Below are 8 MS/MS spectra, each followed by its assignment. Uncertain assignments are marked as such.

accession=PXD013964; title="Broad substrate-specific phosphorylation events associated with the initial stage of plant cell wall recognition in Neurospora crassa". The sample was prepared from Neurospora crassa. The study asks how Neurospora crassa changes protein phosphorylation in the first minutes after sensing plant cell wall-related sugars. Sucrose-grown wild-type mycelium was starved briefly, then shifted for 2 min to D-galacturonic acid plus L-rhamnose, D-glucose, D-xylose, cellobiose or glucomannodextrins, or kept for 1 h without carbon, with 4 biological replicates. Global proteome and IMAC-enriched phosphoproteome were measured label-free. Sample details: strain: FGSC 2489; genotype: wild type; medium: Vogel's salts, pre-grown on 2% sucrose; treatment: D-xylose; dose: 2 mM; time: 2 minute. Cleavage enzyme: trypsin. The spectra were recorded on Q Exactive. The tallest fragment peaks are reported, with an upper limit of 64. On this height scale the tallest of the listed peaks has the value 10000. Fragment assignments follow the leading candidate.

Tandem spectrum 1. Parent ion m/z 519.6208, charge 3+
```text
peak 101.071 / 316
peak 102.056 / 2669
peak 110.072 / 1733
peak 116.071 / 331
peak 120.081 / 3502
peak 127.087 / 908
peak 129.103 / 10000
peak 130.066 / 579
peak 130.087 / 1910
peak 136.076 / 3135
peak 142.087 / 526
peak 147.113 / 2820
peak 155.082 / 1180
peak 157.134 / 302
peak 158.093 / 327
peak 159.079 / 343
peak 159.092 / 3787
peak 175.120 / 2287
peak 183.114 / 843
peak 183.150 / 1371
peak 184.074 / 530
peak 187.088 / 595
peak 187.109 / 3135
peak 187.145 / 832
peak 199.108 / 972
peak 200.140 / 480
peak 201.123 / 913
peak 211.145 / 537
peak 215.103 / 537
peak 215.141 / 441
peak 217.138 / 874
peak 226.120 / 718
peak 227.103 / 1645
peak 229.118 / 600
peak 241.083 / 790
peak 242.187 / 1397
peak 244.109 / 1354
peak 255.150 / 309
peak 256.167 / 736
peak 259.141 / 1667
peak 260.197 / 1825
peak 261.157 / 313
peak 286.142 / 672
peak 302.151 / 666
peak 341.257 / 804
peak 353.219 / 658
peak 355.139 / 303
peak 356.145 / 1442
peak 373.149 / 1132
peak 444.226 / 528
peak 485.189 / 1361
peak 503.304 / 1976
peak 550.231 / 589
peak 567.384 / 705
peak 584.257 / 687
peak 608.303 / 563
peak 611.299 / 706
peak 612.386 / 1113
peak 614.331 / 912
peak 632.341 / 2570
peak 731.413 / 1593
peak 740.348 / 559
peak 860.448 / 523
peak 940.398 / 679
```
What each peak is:
- imm. E, 102.06
- y1-H2O, 129.10
- y1-NH3, 130.09
- y1, 147.11
- imm. W, 159.09
- b4-NH3^2, 211.15
- b2, 242.19
- y2, 260.20
- internal VEG, 286.14
- b3, 341.26
- internal EGW-H2O, 355.14
- internal PEE, 356.15
- internal EGW, 373.15
- internal PEEE, 485.19
- y4, 503.30
- internal PEEEV, 584.26
- y10^2, 608.30
- y5-H2O, 614.33
- y5, 632.34
- y6, 731.41
- y7, 860.45
Putative peptide: IKVPEEEVEGWIK with an M+1 precursor
Confidence: confident, 99%
Monoisotopic mass: 1554.8294 Da
Organism: Neurospora crassa
Order not fixed by the main ion series: I1-K2, P4-E6, G10-W11

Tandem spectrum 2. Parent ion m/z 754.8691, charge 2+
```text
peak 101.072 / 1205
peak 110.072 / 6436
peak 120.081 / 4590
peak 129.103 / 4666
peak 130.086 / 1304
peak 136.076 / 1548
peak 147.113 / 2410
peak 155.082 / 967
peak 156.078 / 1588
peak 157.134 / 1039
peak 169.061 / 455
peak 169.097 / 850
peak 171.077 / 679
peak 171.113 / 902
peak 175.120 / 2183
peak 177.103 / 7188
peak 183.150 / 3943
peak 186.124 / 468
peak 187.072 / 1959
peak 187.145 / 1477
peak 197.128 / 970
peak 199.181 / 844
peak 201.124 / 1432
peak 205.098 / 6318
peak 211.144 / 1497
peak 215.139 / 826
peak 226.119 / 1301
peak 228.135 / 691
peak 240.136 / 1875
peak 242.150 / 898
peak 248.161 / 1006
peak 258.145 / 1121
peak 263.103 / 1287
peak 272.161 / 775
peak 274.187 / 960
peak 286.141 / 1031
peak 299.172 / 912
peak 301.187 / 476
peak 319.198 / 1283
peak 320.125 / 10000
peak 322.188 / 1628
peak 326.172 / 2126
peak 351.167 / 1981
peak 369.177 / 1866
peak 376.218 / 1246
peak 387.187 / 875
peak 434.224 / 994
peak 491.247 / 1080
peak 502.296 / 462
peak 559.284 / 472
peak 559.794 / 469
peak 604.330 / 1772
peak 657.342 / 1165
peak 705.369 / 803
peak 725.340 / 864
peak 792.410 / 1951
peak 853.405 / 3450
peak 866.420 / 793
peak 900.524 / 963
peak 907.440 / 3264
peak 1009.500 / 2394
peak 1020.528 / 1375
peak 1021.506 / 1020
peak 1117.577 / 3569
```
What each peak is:
- imm. F, 120.08
- y1-H2O, 129.10
- y1-NH3, 130.09
- y1, 147.11
- internal AP, 169.10
- internal GL, 171.11
- a2, 177.10
- internal PL-CO, 183.15
- internal DA, 187.07
- b2, 205.10
- internal PL, 211.14
- y2, 248.16
- internal FD, 263.10
- internal TGL, 272.16
- internal GLD, 286.14
- y3-H2O, 301.19
- y3, 319.20
- b3, 320.13
- internal PLD, 326.17
- internal TGLD, 387.19
- y4, 434.22
- y11^2, 559.28
- y6, 604.33
- y8, 792.41
- y9, 907.44
- y10, 1020.53
- y11, 1117.58
Putative peptide: GFDAPLDSTGLDATK with an M+1 precursor
Confidence: confident, 99%
Monoisotopic mass: 1506.7202 Da
Organism: Neurospora crassa
Order not fixed by the main ion series: G1-F2, S8-T9, G10-L11

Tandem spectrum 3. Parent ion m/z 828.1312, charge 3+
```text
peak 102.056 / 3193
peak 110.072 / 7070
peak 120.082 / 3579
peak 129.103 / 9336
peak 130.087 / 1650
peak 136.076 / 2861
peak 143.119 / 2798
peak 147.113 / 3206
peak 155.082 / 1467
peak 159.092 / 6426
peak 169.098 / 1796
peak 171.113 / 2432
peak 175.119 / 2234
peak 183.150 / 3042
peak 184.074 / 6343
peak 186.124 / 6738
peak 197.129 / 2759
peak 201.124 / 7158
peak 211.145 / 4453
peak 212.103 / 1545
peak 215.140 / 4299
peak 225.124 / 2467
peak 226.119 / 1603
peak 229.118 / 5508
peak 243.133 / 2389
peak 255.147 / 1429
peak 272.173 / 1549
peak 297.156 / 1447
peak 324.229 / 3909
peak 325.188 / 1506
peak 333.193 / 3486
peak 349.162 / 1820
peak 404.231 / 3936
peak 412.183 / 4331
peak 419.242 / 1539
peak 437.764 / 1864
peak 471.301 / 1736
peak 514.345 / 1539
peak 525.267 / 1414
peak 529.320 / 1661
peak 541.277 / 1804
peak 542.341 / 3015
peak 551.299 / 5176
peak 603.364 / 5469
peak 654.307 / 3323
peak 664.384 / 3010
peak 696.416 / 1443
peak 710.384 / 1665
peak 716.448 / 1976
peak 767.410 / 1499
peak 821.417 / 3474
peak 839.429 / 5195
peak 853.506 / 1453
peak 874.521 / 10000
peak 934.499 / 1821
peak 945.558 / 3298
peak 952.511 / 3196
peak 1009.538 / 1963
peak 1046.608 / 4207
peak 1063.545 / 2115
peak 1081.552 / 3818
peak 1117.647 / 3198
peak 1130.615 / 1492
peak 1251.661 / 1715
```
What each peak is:
- a1, 102.06
- imm. F, 120.08
- y1-H2O, 129.10
- y1-NH3, 130.09
- internal LG-CO, 143.12
- y1, 147.11
- imm. W, 159.09
- internal PA, 169.10
- internal LG, 171.11
- internal PL-CO, 183.15
- internal GK, 186.12
- internal DL-CO, 201.12
- internal PL, 211.15
- a2, 215.14
- b2-H2O, 225.12
- internal PAG, 226.12
- internal DL, 229.12
- b2, 243.13
- internal PAGA, 297.16
- internal PLL, 324.23
- y2, 333.19
- y3, 404.23
- internal PAGAD, 412.18
- y7^2, 437.76
- internal PLLF, 471.30
- internal PAGADL, 525.27
- b11^2, 541.28
- y4, 551.30
- y5, 664.38
- b9-H2O, 821.42
- b9, 839.43
- y7, 874.52
- b10-H2O, 934.50
- y8, 945.56
- b10, 952.51
- y9, 1046.61
- b11-H2O, 1063.55
- b11, 1081.55
- y10, 1117.65
- b13, 1251.66
Putative peptide: ELGKPAGADLELGLATAPLLFAWK with an M+1 precursor
Confidence: confident, 99%
Monoisotopic mass: 2480.3679 Da
Organism: Neurospora crassa
Order not fixed by the main ion series: E1-L2, G3-D9, L12-G13, P18-L19

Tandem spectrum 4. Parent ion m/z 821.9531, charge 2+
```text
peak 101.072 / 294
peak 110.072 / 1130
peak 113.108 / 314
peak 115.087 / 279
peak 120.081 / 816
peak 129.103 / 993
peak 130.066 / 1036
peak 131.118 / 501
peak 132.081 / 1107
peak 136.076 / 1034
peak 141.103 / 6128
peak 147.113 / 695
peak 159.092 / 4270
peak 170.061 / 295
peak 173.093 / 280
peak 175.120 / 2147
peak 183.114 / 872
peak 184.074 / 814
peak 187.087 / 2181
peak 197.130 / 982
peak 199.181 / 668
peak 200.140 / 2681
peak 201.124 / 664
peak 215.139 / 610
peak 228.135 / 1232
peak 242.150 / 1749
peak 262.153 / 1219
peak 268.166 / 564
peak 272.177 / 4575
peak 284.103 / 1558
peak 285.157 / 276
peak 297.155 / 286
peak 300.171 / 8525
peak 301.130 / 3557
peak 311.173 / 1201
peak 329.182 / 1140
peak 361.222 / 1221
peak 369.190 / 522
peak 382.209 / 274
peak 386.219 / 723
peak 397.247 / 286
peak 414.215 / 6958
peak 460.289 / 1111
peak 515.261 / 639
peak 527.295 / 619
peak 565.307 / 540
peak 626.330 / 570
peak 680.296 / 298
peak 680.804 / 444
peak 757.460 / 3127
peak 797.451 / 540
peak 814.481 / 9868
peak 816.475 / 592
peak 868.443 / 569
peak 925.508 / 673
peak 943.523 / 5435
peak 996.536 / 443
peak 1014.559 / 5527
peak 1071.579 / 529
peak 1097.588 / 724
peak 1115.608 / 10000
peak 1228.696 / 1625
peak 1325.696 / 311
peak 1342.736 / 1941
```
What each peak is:
- imm. W, 159.09
- internal TA, 173.09
- y1, 175.12
- internal SL-H2O, 183.11
- internal IT-H2O, 197.13
- internal NI-CO, 200.14
- internal SL, 201.12
- internal IT, 215.14
- internal NI, 228.14
- y2, 262.15
- a2, 272.18
- b2, 300.17
- internal WN, 301.13
- internal NIT-H2O, 311.17
- internal NIT, 329.18
- y3, 361.22
- a3, 386.22
- internal PSLV, 397.25
- b3, 414.22
- y4, 460.29
- internal WNIT, 515.26
- b4, 527.30
- y7, 757.46
- y8-NH3, 797.45
- y8, 814.48
- y9-H2O, 925.51
- y9, 943.52
- y10, 1014.56
- y11-H2O, 1097.59
- y11, 1115.61
- y12, 1228.70
- y13-NH3, 1325.70
- y13, 1342.74
Putative peptide: LWNITAEGPSLVVSR with an M+1 precursor
Confidence: confident, 99%
Monoisotopic mass: 1640.8886 Da
Organism: Neurospora crassa
Order not fixed by the main ion series: L1-W2, P9-L11

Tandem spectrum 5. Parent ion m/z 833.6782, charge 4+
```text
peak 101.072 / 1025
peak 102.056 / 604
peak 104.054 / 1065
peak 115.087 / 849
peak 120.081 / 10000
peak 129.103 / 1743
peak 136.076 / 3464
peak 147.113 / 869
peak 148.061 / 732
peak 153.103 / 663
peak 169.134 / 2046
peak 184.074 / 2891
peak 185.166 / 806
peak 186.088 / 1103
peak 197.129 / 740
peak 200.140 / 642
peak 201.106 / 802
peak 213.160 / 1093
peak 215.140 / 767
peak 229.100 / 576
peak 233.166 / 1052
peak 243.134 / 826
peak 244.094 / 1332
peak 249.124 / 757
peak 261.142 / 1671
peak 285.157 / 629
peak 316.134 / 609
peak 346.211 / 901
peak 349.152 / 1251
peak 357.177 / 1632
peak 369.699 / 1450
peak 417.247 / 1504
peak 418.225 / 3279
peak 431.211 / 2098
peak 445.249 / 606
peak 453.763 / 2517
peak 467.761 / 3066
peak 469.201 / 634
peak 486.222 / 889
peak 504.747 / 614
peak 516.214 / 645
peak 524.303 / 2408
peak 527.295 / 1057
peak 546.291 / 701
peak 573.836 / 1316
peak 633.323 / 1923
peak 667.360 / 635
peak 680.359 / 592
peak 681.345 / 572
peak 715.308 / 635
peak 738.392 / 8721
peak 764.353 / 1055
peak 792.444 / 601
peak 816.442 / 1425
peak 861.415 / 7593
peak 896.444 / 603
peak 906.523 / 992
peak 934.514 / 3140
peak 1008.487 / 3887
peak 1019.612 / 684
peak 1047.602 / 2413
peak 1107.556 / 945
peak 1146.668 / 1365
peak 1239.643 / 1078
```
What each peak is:
- imm. Q, 101.07
- imm. E, 102.06
- imm. M, 104.05
- a2, 115.09
- imm. F, 120.08
- y1-H2O, 129.10
- imm. Y, 136.08
- y1, 147.11
- internal PV-CO, 169.13
- internal VI-CO, 185.17
- internal GQ, 186.09
- internal PV, 197.13
- internal PM-CO, 201.11
- internal VI, 213.16
- internal LE-CO, 215.14
- internal PM, 229.10
- internal LE, 243.13
- internal EN, 244.09
- internal GQV, 285.16
- internal PMS, 316.13
- y3, 346.21
- internal YGQ, 349.15
- internal LEN, 357.18
- b7^2, 369.70
- y4, 417.25
- b8^2, 418.23
- y8^2, 431.21
- b9^2, 467.76
- internal LENE, 486.22
- y9^2, 504.75
- internal PMSEA, 516.21
- b10^2, 524.30
- b5, 527.30
- y5, 546.29
- b11^2, 573.84
- y6, 633.32
- b7, 738.39
- b15^2, 816.44
- y8, 861.42
- a9, 906.52
- b9, 934.51
- y9, 1008.49
- b10, 1047.60
- y10, 1107.56
- b11, 1146.67
Putative peptide: AAIRDPNPVIVLENELMYGQVFPMSEAAQK with an M+1 precursor
Confidence: probable, 95%
Monoisotopic mass: 3329.6788 Da
Organism: Neurospora crassa
Order not fixed by the main ion series: A1-D5, P6-N7, L12-E15, L16-Q20, P23-M24, A28-Q29

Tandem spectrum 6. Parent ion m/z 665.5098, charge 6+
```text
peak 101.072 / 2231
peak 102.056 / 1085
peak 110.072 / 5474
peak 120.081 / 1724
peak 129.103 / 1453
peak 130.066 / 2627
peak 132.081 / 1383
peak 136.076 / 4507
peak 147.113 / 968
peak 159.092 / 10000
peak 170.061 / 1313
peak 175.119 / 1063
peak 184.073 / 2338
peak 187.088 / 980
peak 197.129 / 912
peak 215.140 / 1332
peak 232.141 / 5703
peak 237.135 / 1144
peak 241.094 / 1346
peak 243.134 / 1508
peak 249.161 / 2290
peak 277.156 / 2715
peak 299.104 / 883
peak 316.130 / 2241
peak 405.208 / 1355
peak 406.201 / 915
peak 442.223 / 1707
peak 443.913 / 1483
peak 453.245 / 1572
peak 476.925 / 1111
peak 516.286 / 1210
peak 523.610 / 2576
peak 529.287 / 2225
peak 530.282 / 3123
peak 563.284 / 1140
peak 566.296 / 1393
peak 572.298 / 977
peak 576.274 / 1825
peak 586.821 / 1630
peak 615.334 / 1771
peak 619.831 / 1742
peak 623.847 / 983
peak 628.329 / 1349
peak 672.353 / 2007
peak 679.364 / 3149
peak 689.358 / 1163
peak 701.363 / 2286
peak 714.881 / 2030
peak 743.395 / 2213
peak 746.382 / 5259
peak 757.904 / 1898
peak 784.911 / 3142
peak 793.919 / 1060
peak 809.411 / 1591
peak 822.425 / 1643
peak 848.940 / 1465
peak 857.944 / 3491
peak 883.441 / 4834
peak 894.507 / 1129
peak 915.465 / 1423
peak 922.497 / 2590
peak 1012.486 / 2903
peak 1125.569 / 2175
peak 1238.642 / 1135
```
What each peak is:
- imm. Q, 101.07
- imm. E, 102.06
- imm. H, 110.07
- imm. Y, 136.08
- imm. W, 159.09
- y1, 175.12
- internal LT-H2O, 197.13
- internal LT, 215.14
- y2, 232.14
- internal VH, 237.14
- internal EL, 243.13
- internal LY-CO, 249.16
- internal LY, 277.16
- internal WE, 316.13
- b7^2, 405.21
- internal ELY, 406.20
- y8^2, 442.22
- b12^3, 453.25
- b13^3, 476.93
- b9^2, 530.28
- y10^2, 563.28
- b16^3, 572.30
- y5, 576.27
- b10^2, 586.82
- b11^2, 615.33
- y11^2, 619.83
- b6, 672.35
- b12^2, 679.36
- y6, 689.36
- y12^2, 701.36
- b13^2, 714.88
- b14^2, 743.40
- y7, 746.38
- y13^2, 757.90
- b15-H2O^2, 784.91
- b15^2, 793.92
- b7, 809.41
- y14^2, 822.43
- b16-H2O^2, 848.94
- b16^2, 857.94
- y8, 883.44
- y15^2, 915.47
- b8, 922.50
- y9, 1012.49
- y10, 1125.57
- y11, 1238.64
Putative peptide: MRGEVVHIHLGQAGTQLGNSAWELYLLEHGLTQDGR with an M+2 precursor
Confidence: probable, 90%
Could also be: MRGEVVHIHLGQAGTQLGN[Deamidated]SAWELYLLEHGLTQDGR with an M+1 precursor, unlikely, 5%
Deamidation and a 13C precursor both add about 1 Da.
Monoisotopic mass: 3985.0017 Da
Organism: Neurospora crassa
Order not fixed by the main ion series: M1-V6, L17-A21, T32-D34

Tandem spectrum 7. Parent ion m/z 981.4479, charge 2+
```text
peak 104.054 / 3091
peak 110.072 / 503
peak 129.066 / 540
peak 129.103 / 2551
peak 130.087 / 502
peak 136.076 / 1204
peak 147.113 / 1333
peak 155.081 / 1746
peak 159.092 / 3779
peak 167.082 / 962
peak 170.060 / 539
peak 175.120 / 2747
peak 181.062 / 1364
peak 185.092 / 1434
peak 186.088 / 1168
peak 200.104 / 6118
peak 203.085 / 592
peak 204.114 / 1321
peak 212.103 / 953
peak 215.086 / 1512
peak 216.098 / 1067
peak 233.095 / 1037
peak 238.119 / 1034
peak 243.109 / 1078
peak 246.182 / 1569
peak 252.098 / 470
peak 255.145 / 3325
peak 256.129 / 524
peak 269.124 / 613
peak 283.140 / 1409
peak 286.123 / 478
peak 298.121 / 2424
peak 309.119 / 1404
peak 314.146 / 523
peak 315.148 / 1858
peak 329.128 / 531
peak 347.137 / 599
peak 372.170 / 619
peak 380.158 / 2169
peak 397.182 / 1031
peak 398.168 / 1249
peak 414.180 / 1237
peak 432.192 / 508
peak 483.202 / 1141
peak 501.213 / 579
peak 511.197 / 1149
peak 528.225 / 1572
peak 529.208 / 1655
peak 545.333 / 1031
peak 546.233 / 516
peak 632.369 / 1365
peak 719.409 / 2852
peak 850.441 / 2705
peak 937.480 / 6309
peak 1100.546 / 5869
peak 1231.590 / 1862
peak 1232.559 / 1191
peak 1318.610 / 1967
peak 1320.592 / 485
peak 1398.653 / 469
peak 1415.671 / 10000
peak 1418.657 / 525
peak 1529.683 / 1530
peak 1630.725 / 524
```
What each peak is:
- imm. M, 104.05
- b2, 129.07
- imm. Y, 136.08
- internal PS-H2O, 167.08
- y1, 175.12
- internal PS, 185.09
- b3, 200.10
- internal AM, 203.09
- internal NP, 212.10
- internal MT-H2O, 215.09
- internal TN, 216.10
- internal MT, 233.10
- internal MTN-H2O, 329.13
- internal MTN, 347.14
- b5-H2O, 414.18
- b5, 432.19
- b6-H2O, 528.23
- b6-NH3, 529.21
- y5, 545.33
- b6, 546.23
- y6, 632.37
- y7, 719.41
- y8, 850.44
- y9, 937.48
- y10, 1100.55
- y11, 1231.59
- y12, 1318.61
- y13-NH3, 1398.65
- y13, 1415.67
- y14, 1529.68
- y15, 1630.73
Putative peptide: AGAMTNPSMYSMSSSALVR with an M+1 precursor
Confidence: confident, 99%
Monoisotopic mass: 1959.8853 Da
Organism: Neurospora crassa
Order not fixed by the main ion series: A1-G2, S15-V18

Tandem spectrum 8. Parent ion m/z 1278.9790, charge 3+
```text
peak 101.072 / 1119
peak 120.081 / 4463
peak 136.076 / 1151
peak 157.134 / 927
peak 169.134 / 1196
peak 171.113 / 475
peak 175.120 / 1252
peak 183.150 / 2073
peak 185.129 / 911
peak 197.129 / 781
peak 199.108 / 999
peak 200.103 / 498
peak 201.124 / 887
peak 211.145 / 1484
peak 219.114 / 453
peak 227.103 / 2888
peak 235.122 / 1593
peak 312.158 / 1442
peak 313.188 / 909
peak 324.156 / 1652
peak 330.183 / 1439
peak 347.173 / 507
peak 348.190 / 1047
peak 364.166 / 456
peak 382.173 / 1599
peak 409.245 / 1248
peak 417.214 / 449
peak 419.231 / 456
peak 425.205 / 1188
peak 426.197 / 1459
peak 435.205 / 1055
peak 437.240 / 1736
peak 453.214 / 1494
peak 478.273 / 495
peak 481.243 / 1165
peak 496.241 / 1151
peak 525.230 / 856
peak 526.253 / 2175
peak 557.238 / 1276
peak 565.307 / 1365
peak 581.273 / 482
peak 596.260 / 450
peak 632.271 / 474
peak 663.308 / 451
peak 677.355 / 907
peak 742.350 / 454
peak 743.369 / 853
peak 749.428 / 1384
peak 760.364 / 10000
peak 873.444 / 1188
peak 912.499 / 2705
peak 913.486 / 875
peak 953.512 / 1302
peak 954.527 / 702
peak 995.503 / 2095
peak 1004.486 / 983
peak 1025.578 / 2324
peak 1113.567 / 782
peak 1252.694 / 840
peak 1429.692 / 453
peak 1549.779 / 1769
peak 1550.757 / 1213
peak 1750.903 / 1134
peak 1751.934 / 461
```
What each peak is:
- imm. Q, 101.07
- imm. F, 120.08
- imm. Y, 136.08
- b2, 201.12
- internal PVD, 312.16
- internal PEP, 324.16
- b3-H2O, 330.18
- internal FAQ, 347.17
- b3, 348.19
- internal TPIP, 409.25
- internal PVDN, 426.20
- internal PIPE, 437.24
- internal SFFA, 453.21
- y4, 526.25
- internal PVDNM, 557.24
- y5, 663.31
- y6-H2O, 742.35
- y6, 760.36
- y7, 873.44
- y8, 1004.49
- y13, 1549.78
Putative peptide: ISFFAQSLSTPIPEPLPVDNMPTFTVMIPHYSEK with an M+1 precursor
Confidence: possible, 55%